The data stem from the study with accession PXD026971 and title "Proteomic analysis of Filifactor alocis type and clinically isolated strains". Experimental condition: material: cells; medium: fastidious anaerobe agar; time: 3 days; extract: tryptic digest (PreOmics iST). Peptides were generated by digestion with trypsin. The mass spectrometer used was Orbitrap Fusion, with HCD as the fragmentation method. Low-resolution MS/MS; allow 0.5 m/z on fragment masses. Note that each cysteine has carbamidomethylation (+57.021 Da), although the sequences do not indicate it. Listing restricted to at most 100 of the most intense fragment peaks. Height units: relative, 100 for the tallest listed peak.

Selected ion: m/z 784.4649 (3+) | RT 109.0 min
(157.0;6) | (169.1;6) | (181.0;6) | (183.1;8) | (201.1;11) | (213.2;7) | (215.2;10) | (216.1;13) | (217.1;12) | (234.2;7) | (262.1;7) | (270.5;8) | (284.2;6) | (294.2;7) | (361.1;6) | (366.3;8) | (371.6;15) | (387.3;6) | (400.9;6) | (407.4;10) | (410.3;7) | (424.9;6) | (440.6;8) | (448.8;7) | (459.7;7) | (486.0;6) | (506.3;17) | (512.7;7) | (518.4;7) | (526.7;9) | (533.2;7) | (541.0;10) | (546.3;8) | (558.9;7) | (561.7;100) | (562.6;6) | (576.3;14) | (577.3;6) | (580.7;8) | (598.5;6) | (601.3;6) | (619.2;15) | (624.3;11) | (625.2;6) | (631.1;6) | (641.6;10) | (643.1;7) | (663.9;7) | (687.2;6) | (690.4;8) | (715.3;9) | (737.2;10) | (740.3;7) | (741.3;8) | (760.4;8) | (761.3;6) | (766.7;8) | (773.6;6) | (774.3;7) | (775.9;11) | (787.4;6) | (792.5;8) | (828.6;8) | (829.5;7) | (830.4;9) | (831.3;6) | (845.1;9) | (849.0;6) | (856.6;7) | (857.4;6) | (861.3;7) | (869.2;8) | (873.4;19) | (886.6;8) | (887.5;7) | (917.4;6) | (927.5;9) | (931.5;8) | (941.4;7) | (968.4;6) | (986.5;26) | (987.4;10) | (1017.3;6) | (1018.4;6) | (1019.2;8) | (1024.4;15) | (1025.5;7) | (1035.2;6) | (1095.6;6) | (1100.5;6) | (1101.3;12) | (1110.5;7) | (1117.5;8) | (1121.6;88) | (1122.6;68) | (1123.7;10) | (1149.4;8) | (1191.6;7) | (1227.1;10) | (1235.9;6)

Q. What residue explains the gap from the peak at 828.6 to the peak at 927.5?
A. Gap: 98.9 | Match: valine (V) | Residue mass: 99.1

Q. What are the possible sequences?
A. SQFNVSPILMLPPVIVIATIAK
Match confidence: secure
Alternative assignments: none

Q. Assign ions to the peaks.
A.
| m/z | ion |
|---|---|
| 561.7 | y11 2+ |
| 1121.6 | y11 |
| 1122.6 | y11 isotope |
| 986.5 | b9 |
| 873.4 | b8 |
| 576.3 | b5 |
| 216.1 | b2 |
| 201.1 | y2-NH3 |
| 987.4 | b9 isotope |
| 845.1 | y16 2+ |
| 927.5 | y9 |
| 715.3 | y7 |
| 1117.5 | b10 |
| 828.6 | y8 |
| 760.4 | b7 |
| 1100.5 | b10-NH3 |
| 577.3 | b5 isotope |

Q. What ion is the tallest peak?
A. The ion observed at m/z 561.7 is y11 2+. It represents the last 11 residues (PPVIVIATIAK), charge 2+.

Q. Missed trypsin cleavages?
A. None.